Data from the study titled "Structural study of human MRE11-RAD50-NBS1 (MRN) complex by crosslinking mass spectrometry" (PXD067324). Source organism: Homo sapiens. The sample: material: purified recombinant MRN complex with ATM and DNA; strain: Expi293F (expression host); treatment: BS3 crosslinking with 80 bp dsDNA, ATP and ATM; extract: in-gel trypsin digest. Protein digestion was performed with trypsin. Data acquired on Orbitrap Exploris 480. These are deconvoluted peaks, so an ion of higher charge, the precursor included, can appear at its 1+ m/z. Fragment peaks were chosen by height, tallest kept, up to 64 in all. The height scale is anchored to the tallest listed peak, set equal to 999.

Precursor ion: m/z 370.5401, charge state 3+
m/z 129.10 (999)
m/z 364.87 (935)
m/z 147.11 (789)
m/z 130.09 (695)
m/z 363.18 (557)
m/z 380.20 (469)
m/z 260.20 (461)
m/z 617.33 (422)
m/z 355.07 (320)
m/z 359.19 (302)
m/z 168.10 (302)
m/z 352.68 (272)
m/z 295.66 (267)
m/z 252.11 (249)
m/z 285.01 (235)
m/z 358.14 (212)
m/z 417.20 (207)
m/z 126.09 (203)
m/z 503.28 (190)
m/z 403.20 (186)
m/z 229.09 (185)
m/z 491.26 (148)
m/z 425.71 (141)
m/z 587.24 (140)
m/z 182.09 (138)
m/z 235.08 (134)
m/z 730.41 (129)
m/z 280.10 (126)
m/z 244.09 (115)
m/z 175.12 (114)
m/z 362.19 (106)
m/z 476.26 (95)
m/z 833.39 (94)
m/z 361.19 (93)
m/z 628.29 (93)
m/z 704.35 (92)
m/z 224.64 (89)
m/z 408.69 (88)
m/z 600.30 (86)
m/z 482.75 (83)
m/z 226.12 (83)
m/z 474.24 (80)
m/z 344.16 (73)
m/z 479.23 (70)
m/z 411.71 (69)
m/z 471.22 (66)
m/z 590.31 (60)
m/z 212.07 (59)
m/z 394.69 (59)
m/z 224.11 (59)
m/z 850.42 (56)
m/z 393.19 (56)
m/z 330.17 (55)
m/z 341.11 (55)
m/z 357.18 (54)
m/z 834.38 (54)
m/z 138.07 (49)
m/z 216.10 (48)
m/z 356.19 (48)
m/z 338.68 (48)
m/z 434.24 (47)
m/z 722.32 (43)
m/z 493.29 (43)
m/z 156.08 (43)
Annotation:
147.11 → y1 +K
260.20 → y2 +L
503.28 → y4 +NE
617.33 → y5 +N
730.41 → y6 +I
434.24 → y7^2 +H
491.26 → y8^2 +N
380.20 → b3 +KNH
493.29 → b4 +I
361.19 → b6^2 +NN
850.42 → b7 +E
425.71 → b7^2
129.10 → y1-H2O
130.09 → y1-NH3
600.30 → y5-NH3
482.75 → y8-NH3^2
226.12 → b2-NH3
362.19 → b3-H2O
363.18 → b3-NH3
182.09 → b3-NH3^2
476.26 → b4-NH3
590.31 → b5-NH3
295.66 → b5-NH3^2
704.35 → b6-NH3
352.68 → b6-NH3^2
833.39 → b7-NH3
417.20 → b7-NH3^2
364.87 → p-NH3^3
216.10 → int(NE-CO)
224.11 → int(NH-CO)
229.09 → int(NN)
244.09 → int(NE)
252.11 → int(NH)
357.18 → int(NEL)
358.14 → int(NNE)
471.22 → int(INNE)
479.23 → int(NHIN)
Candidate sequences:
- KNHINNELK, very high
Mods: none; Molecular formula: C47H80N16O15; Error: -0.4 ppm; Matched intensity: 74%; Protein: DNA repair protein RAD50 (RAD50, Q92878); Organism: Homo sapiens; Neutral mass: 1108.598 Da; Peptide ends: one end was not made by the enzyme; Order taken from the database: none